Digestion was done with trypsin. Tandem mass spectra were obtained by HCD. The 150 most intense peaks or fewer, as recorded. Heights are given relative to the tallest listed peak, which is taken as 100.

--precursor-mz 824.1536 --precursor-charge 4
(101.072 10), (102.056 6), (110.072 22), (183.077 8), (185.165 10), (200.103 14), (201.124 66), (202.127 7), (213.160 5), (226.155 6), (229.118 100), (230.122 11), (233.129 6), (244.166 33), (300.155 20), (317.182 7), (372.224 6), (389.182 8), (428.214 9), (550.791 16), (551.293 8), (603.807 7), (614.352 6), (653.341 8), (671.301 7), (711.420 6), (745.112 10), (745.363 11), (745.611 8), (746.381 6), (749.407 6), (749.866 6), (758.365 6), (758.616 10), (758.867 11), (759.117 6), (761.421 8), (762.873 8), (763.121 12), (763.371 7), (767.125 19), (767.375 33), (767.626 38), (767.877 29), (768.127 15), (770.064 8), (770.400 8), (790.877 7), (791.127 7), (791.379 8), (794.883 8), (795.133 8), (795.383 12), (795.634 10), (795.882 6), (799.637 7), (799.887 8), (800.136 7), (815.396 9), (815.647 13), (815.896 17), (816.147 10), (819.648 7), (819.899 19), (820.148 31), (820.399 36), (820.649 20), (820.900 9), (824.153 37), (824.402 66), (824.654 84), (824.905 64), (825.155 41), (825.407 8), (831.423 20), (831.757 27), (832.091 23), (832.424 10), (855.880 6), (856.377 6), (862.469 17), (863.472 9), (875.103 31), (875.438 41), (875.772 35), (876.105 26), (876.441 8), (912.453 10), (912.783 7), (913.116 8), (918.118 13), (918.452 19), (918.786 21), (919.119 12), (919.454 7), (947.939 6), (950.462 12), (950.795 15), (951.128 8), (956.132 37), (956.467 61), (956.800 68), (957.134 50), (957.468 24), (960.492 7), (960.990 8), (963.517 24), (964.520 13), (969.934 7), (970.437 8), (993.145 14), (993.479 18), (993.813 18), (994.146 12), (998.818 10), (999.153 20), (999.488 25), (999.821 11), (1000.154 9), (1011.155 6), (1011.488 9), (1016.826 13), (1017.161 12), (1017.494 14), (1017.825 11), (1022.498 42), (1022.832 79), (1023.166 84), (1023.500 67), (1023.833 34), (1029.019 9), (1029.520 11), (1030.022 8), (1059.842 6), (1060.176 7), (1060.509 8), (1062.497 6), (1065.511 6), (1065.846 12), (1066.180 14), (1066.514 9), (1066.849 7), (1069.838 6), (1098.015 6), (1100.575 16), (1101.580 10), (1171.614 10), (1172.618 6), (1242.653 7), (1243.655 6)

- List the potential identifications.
  - VEAQNEMGQHIHC[Carbamidomethyl]YVAALAAHTTFLEQPK, probability 0.99

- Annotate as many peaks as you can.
  101.07 = immonium Q; 102.06 = immonium E; 110.07 = immonium H; 200.10 = int AQ; 201.12 = a2; 202.13 = a2 13C; 226.16 = y2-H2O; 229.12 = b2; 230.12 = b2 13C; 244.17 = y2; 300.16 = b3; 372.22 = y3; 428.21 = b4; 550.79 = y9^2; 551.29 = y9^2 13C; 614.35 = y5; 671.30 = b6; 749.41 = y14^2; 761.42 = y6; 767.13 = y27^4; 767.38 = y27^4 13C; 767.63 = y27^4 13C2; 767.88 = y27^4 13C3; 819.65 = precursor-H2O^4; 819.90 = precursor-NH3^4; 820.15 = precursor-NH3^4 13C; 820.40 = precursor-NH3^4 13C2; 820.65 = precursor-NH3^4 13C3; 824.15 = precursor^4; 824.40 = precursor^4 13C; 824.65 = precursor^4 13C2; 824.91 = precursor^4 13C3; 831.42 = y22^3; 831.76 = y22^3 13C; 832.09 = y22^3 13C2; 832.42 = y22^3 13C3; 862.47 = y7; 863.47 = y7 13C; 875.10 = y23^3; 875.44 = y23^3 13C; 875.77 = y23^3 13C2; 876.11 = y23^3 13C3; 918.12 = y24^3; 918.45 = y24^3 13C; 918.79 = y24^3 13C2; 919.12 = y24^3 13C3; 956.13 = y25^3; 956.47 = y25^3 13C; 956.80 = y25^3 13C2; 957.13 = y25^3 13C3; 960.49 = y17^2; 960.99 = y17^2 13C; 963.52 = y8; 964.52 = y8 13C; 969.93 = b17^2; 970.44 = b17^2 13C; 998.82 = y26^3; 999.15 = y26^3 13C; 999.49 = y26^3 13C2; 999.82 = y26^3 13C3; 1022.50 = y27^3; 1022.83 = y27^3 13C; 1023.17 = y27^3 13C2; 1023.50 = y27^3 13C3; 1029.02 = y18^2; 1029.52 = y18^2 13C; 1030.02 = y18^2 13C2; 1065.51 = y28^3; 1065.85 = y28^3 13C; 1066.18 = y28^3 13C2; 1066.51 = y28^3 13C3; 1100.58 = y9; 1101.58 = y9 13C; 1171.61 = y10; 1172.62 = y10 13C; 1242.65 = y11; 1243.66 = y11 13C